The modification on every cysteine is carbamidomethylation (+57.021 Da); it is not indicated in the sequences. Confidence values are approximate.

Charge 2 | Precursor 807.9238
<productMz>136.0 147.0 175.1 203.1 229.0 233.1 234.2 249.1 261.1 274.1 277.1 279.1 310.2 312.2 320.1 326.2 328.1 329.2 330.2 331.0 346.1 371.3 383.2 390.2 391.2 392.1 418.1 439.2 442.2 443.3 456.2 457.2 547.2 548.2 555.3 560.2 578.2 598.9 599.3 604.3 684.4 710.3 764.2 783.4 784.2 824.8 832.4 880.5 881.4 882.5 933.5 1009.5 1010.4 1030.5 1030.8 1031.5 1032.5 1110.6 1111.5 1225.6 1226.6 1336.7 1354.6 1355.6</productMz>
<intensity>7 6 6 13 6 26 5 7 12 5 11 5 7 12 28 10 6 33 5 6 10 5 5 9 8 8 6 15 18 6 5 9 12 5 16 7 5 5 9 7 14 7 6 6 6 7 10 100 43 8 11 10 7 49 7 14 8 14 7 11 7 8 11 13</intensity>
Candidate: LFEDTEPVELLPGR
Match confidence: almost certain
Mods: none
Calculated monoisotopic mass: 1613.8301 Da
Mass error: +1.8 ppm
Share of listed intensity explained: 55%
Organism: Trichodesmium erythraeum
Neutral mass: 1613.833 Da
Order not shown by the fragments: L1-F2, P12-G13
Peak assignments: y8 = 880.5; y8 isotope = 881.4; y3 = 329.2; a2 = 233.1; y4 = 442.2; y5 = 555.3; y10 = 1110.6; y6 = 684.4; a12 = 1355.6; b2 = 261.1; y3-NH3 = 312.2; y12 = 1354.6; y11 = 1225.6; y9 = 1009.5; b7 = 832.4; b3 = 390.2; y7^2 = 392.1; y12-H2O = 1336.7; y10 isotope = 1111.5; y11-H2O^2 = 604.3; y9 isotope = 1010.4; y11 isotope = 1226.6; y4 isotope = 443.3; y1 = 175.1; y7 = 783.4; y7-H2O^2 = 383.2; a5 = 578.2

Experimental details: The specimen is from Trichodesmium erythraeum IMS101. The sample: strain: IMS101. Cleavage enzyme: trypsin. Mass spectrometer: Orbitrap Fusion. MS2 resolution: low (0.5 m/z tolerance).